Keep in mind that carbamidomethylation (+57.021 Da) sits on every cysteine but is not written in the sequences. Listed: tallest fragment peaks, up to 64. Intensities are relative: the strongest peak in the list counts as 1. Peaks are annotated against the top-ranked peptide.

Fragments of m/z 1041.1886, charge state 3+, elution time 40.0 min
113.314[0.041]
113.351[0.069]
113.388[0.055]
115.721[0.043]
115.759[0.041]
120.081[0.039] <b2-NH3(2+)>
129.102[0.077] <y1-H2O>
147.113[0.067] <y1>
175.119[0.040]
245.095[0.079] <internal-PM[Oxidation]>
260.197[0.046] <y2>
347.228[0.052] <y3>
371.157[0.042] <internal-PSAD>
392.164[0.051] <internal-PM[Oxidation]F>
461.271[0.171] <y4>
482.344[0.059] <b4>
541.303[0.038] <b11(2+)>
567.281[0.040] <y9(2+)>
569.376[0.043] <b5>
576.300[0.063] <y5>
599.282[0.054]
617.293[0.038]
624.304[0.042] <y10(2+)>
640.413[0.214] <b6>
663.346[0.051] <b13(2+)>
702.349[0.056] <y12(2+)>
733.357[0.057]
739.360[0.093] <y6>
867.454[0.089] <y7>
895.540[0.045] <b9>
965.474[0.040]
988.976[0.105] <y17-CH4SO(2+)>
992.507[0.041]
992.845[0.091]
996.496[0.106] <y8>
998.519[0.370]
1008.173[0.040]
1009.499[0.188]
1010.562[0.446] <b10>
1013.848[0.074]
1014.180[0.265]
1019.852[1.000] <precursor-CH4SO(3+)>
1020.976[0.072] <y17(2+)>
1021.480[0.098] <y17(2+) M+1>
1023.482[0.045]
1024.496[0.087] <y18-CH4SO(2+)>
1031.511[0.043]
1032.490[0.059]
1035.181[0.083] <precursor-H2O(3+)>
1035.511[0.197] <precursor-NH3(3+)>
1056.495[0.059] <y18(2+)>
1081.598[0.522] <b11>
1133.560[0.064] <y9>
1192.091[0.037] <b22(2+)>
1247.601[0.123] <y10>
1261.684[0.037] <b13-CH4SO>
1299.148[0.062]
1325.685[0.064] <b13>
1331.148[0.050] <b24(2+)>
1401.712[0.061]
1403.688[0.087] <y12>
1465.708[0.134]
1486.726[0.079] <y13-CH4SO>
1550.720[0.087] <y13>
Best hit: RVIISAPSADAPM[Oxidation]FVM[Oxidation]GVNHEKYDNSLK 0.99
Modified residues: oxidation on M13 and oxidation on M16; Molecular formula: C136H217N37O43S2; Monoisotopic mass: 3120.5372 Da; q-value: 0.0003; From protein: Glyceraldehyde-3-phosphate dehydrogenase (GAPDH, P04406); Taxon: Homo sapiens

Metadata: The sample was sourced from Homo sapiens. Sample conditions: material: right atrium biopsy; clinical group: mitral valve regurgitation; fraction: 10. Enzymatic digestion was performed using trypsin. The mass spectrometer used was Q Exactive, with HCD as the fragmentation method.